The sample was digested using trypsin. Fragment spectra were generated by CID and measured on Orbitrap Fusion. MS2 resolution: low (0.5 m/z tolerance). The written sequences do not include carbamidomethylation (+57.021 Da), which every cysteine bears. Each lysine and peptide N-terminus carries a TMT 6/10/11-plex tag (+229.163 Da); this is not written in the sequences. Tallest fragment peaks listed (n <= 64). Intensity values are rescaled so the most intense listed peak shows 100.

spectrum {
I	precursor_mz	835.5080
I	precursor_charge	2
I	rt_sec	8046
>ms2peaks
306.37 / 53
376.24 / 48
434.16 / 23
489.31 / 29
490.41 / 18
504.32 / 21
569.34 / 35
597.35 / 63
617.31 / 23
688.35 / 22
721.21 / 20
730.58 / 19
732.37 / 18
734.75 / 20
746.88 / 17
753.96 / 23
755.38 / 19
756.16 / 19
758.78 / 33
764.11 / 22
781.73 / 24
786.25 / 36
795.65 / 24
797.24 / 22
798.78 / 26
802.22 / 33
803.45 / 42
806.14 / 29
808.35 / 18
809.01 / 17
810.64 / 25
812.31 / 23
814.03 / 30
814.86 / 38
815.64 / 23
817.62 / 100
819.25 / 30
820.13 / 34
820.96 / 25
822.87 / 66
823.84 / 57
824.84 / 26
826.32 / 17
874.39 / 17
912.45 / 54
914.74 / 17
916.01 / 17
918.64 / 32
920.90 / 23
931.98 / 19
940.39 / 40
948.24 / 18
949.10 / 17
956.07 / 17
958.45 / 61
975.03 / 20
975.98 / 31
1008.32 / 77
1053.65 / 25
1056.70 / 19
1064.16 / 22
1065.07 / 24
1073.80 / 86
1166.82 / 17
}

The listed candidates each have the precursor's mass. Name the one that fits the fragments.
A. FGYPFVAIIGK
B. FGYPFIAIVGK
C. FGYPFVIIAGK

Option C.

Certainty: confident
Peak labels:
* 376.24 = y1
* 504.32 = y3
* 617.31 = y4
* 730.58 = y5
* 1073.80 = y8
* 434.16 = b2
* 597.35 = b3
* 940.39 = b6
* 1053.65 = b7
* 1166.82 = b8
* 1056.70 = y8-NH3
* 569.34 = a3